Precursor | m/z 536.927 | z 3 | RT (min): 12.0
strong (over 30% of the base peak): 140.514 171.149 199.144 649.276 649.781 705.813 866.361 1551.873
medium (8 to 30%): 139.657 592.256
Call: VVINM(+15.99)GLGDCKDNSK
Reliability: good, 90%
Elemental formula: C65H113N19O24S2
Calculated mass: 1607.7647 Da
Protein match: Large ribosomal subunit protein uL5 (rplE, A0A4P9C8B4)
Position in protein: 34-48
Protein's organism: Eubacterium maltosivorans
Neutral mass: 1607.759 Da
Residues whose order the peaks leave open: M5-L7, G8-K15
Fragment assignments:
ion	m/z
y8	866.361
y11^2	592.256
y12^2	649.276
y13^2	705.813
b2	199.144
a2	171.149
y12^2 iso1	649.781

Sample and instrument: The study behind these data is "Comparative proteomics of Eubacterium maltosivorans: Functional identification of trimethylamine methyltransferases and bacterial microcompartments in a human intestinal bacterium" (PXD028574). Sample origin: Eubacterium maltosivorans. Experimental condition: material: cells; medium: basal medium with 2.5 g/L peptone and 2.5 g/L yeast extract; treatment: carnitine; dose: 20 mM; time: late exponential phase. The digest was prepared with trypsin. Instrument used: Orbitrap Exploris 480. Fragmentation used: HCD.